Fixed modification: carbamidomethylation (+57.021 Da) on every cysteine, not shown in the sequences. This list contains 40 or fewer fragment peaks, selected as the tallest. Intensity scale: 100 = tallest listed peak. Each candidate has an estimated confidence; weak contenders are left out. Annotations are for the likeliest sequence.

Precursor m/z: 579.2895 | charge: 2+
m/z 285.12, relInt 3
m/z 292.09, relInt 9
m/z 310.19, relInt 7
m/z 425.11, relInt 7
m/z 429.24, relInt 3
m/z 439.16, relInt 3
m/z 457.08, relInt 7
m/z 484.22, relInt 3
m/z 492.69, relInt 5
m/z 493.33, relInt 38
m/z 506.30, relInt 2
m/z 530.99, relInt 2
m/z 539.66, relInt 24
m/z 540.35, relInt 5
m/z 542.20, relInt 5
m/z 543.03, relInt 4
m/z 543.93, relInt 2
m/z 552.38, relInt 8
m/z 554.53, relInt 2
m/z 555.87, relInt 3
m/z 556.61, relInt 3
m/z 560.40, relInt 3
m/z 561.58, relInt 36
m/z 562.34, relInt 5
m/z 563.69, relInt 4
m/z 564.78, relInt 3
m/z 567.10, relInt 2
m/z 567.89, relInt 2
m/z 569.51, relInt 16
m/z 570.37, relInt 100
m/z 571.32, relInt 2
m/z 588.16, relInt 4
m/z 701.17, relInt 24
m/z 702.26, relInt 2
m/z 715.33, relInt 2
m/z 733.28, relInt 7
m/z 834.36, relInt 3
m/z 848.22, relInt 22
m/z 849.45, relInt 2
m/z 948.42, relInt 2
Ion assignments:
m/z 570.37: precursor-H2O++
m/z 493.33: y8++
m/z 701.17: y6
m/z 848.22: y7
m/z 292.09: b3-H2O
m/z 733.28: b6
m/z 457.08: b4
m/z 310.19: b3
m/z 425.11: y4
m/z 588.16: y5
m/z 439.16: b4-H2O
m/z 834.36: b7
m/z 702.26: y6 M+1
m/z 715.33: b6-H2O
m/z 948.42: b8
Sequence: GDHFLYTNGK[+6.0201] (prob. 99%)
Elemental formula: C46[13C]6H74N14O16
Calculated monoisotopic mass: 1156.5609 Da
Precursor error: +3.1 ppm
Bonds covered: 7 of 9
Protein: WD repeat-containing protein 1 (Wdr1, O88342)
Position in protein: 29-38
Observed mass: 1156.564 Da
Order taken from the database: G1-D2, G9-K10

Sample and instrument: The sample was obtained from Mus musculus. Conditions of this sample: strain: TtT/GF; material: cultured cells; silac mix: vehicle (light) and SB431542 TGFβ receptor I inhibitor (heavy); fraction: fraction 16. Enzyme: trypsin. Acquisition instrument: LTQ Orbitrap. MS2 resolution: low (0.5 m/z tolerance).